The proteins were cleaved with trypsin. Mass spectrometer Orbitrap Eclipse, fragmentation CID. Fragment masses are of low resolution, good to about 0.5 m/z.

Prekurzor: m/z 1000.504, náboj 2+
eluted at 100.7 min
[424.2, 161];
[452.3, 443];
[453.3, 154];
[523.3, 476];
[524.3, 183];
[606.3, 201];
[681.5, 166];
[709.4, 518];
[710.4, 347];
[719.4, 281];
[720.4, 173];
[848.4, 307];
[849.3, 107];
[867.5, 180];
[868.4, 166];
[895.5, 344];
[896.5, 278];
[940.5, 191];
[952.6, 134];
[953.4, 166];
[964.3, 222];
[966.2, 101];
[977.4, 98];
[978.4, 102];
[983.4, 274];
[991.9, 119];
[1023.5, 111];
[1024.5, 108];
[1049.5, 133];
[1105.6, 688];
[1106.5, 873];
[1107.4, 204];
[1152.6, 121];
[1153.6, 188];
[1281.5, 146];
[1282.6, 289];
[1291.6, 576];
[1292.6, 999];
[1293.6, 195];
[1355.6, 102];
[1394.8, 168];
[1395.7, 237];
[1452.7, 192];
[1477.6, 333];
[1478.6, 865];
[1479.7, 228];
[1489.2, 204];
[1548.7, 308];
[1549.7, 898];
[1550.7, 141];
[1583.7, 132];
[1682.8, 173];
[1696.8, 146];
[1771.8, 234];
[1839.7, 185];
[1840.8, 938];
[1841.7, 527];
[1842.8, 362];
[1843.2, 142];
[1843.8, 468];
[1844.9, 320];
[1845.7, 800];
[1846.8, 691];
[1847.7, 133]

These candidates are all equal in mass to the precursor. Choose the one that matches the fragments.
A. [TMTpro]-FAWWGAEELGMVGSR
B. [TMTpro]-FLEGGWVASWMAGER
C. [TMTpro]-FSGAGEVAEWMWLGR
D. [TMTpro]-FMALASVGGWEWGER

Final answer: A, [TMTpro]-FAWWGAEELGMVGSR.

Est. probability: 99%
Marked peaks: 424.2 [a1] | 452.3 [b1] | 453.3 [b1+i] | 523.3 [b2] | 524.3 [b2+i] | 606.3 [y6] | 681.5 [a3] | 709.4 [b3] | 719.4 [y7] | 848.4 [y8] | 849.3 [y8+i] | 867.5 [a4] | 895.5 [b4] | 952.6 [b5] | 977.4 [y9] | 1023.5 [b6] | 1105.6 [y11] | 1152.6 [b7] | 1281.5 [b8] | 1291.6 [y12] | 1394.8 [b9] | 1477.6 [y13] | 1548.7 [y14]